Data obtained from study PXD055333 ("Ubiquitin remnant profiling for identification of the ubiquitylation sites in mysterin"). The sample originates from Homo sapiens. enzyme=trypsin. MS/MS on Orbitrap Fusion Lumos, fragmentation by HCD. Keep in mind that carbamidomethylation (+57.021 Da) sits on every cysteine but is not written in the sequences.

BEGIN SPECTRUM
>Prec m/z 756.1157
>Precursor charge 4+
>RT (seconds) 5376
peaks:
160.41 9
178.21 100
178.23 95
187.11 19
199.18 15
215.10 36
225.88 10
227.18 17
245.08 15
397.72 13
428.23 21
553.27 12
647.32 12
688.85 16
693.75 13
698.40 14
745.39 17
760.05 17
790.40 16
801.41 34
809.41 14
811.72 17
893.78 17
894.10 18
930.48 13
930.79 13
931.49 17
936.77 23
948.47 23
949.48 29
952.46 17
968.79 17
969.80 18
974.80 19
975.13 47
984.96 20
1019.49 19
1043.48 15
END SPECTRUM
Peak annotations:
a2 187.11
b2 215.10
y4 428.23
y7 801.41
y13^2 809.41
y8 948.47
y24^3 974.80
y24^3 iso1 975.13
y9 1019.49
Plausible peptides:
* VDEFVTHNLSFDEINK(gg)AFELMHSGK (highly likely)
PTMs: a diglycine remnant of ubiquitin on K16 | Formula: C134H201N35O43S | Bond coverage: 7 of 24 | Source protein: Alcohol dehydrogenase class-3 (ADH5, P11766) | Species: Homo sapiens | Precursor neutral mass: 3020.434 Da